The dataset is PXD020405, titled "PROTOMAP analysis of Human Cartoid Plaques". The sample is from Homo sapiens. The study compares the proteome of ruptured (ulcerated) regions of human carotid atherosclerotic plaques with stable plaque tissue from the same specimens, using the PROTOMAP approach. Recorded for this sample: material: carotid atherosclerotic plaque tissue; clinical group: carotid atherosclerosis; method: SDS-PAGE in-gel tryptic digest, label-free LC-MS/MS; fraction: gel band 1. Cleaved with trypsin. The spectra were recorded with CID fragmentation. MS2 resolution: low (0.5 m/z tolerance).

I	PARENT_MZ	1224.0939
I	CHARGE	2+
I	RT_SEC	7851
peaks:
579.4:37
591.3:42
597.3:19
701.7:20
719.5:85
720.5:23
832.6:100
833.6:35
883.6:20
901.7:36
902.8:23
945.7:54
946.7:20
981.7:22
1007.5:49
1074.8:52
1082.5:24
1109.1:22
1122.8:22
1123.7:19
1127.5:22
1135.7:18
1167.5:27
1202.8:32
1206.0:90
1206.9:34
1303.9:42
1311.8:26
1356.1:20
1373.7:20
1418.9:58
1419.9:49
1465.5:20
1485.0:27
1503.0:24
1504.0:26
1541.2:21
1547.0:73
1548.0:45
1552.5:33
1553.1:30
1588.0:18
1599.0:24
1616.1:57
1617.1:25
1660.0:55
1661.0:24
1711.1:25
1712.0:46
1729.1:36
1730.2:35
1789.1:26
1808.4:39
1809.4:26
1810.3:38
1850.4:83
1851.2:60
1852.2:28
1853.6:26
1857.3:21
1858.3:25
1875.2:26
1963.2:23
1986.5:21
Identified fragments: 591.3: y4 | 719.5: y5 | 832.6: y6 | 945.7: y7 | 1074.8: y8 | 1202.8: y9 | 1303.9: y10 | 1418.9: y11 | 1547.0: y12 | 1660.0: y13 | 1875.2: y15 | 981.7: y16++ | 901.7: b9 | 1503.0: b14 | 1616.1: b15 | 1729.1: b16 | 883.6: b9-H2O | 1485.0: b14-H2O | 1599.0: b15-NH3 | 1711.1: b16-H2O | 1712.0: b16-NH3 | 1588.0: a15 | 720.5: y5 iso1 | 833.6: y6 iso1 | 902.8: b9 iso1 | 946.7: y7 iso1 | 1419.9: y11 iso1 | 1504.0: b14 iso1 | 1548.0: y12 iso1 | 1617.1: b15 iso1 | 1661.0: y13 iso1 | 1730.2: b16 iso1
Call: DVASLSSQLQDTQELLQEE[Carbamidomethyl]TR [speculative, 35%]; else DVASLSSQLQDTQELLQE[Carbamidomethyl]ETR [speculative, 35%]